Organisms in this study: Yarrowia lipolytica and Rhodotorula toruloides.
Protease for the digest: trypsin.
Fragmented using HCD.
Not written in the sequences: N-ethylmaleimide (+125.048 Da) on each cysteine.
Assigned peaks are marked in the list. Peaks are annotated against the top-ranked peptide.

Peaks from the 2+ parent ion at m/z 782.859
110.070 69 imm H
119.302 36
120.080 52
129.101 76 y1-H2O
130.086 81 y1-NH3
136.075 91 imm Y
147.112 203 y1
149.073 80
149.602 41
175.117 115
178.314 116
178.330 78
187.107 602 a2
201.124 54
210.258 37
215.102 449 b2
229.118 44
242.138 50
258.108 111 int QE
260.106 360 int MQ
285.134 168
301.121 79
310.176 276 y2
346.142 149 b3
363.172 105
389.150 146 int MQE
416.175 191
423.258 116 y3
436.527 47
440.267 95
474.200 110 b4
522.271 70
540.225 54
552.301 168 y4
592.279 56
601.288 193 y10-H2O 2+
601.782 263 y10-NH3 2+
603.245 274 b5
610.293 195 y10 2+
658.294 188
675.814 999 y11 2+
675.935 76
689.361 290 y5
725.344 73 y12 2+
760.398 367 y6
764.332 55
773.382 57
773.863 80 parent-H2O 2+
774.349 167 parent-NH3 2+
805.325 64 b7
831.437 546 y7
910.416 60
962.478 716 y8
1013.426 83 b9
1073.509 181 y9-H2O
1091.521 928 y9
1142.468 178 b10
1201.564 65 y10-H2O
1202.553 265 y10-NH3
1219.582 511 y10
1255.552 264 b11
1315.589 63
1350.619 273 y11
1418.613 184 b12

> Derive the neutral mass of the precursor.
Neutral mass = 2 × (m/z − 1.00728) = 1563.703 Da.

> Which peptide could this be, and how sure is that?
1) DVMQEMAAHELYK (confidence 99%)

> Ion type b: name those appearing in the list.
b2, b3, b4, b5, b7, b9, b10, b11 and b12.

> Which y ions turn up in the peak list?
y1, y2, y3, y4, y5, y6, y7, y8, y9, y10, y11 and y12.

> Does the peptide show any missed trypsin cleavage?
The peptide contains none.